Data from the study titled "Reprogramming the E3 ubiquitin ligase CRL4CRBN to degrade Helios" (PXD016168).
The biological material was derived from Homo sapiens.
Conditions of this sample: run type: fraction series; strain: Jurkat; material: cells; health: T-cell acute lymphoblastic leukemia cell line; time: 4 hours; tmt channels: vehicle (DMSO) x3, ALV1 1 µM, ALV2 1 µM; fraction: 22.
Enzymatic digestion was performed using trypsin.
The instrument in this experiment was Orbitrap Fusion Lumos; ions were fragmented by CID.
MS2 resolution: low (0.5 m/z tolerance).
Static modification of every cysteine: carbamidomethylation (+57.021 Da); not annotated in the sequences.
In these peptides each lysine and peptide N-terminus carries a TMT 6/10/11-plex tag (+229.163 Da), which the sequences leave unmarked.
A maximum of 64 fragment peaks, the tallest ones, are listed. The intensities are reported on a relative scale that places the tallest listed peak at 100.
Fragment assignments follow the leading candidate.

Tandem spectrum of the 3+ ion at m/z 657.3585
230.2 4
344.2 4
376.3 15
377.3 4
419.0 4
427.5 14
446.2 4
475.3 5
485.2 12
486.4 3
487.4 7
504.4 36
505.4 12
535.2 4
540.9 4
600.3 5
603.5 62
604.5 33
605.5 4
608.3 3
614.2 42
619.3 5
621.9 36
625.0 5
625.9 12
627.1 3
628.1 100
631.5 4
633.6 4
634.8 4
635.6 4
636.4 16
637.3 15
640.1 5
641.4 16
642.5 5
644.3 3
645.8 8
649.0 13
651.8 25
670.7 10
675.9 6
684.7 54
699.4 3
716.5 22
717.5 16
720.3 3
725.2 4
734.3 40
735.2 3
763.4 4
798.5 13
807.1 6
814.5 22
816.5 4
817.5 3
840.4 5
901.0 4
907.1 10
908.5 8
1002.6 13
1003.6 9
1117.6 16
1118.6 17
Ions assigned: 376.3 -> y1, 504.4 -> y2, 603.5 -> y3, 716.5 -> y4, 427.5 -> y5++, 485.2 -> y6++, 446.2 -> b2, 816.5 -> b6, 1002.6 -> b8, 1117.6 -> b9, 628.1 -> b10++, 684.7 -> b11++, 734.3 -> b12++, 487.4 -> y2-NH3, 699.4 -> b5-H2O, 377.3 -> y1 13C, 505.4 -> y2 13C, 1003.6 -> b8 13C
Top candidate: ESPSSVADDHLVQK
Posterior probability: 99%
Molecular formula: C79[13C]8H142N20[15N]2O29; Theoretical neutral mass: 1969.0522 Da; Explained intensity: 50%; Cleavages seen: 8 of 13; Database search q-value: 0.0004; Species: Homo sapiens; Measured neutral mass: 1969.054 Da